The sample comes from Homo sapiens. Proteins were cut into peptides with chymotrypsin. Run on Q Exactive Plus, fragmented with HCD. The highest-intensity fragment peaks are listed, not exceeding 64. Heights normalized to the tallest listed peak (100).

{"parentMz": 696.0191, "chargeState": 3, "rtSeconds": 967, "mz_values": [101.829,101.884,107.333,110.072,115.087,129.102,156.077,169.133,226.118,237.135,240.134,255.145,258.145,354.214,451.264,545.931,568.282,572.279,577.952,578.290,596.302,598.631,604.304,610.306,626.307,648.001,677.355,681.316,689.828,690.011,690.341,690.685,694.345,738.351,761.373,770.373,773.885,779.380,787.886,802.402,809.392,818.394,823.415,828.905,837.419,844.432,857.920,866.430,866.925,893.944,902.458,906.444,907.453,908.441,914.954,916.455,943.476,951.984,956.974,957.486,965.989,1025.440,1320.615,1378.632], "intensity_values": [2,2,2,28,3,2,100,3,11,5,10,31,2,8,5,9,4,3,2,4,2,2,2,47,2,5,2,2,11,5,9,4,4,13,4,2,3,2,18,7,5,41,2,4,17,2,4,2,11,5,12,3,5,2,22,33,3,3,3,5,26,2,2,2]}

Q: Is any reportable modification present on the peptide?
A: No, there is none to report.

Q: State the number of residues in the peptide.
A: 19 residues.

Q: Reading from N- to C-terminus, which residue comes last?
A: Histidine (H)

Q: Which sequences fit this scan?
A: GSLPQKSHGRTQDENPVVH (very high, 99%)

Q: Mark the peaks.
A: 156.077 is y1 | 255.145 is y2 | 354.214 is y3 | 451.264 is y4 | 694.345 is y6 | 626.307 is y11^2+ | 738.351 is y13^2+ | 802.402 is y14^2+ | 866.430 is y15^2+ | 914.954 is y16^2+ | 610.306 is y16^3+ | 648.001 is y17^3+ | 258.145 is b3 | 761.373 is b14^2+ | 818.394 is b15^2+ | 866.925 is b16^2+ | 916.455 is b17^2+ | 965.989 is b18^2+ | 237.135 is y2-H2O | 906.444 is y16-NH3^2+ | 240.134 is b3-H2O | 857.920 is b16-H2O^2+ | 907.453 is b17-H2O^2+ | 690.011 is parent-H2O^3+ | 690.341 is parent-NH3^3+ | 226.118 is int(PQ) | 110.072 is immonium H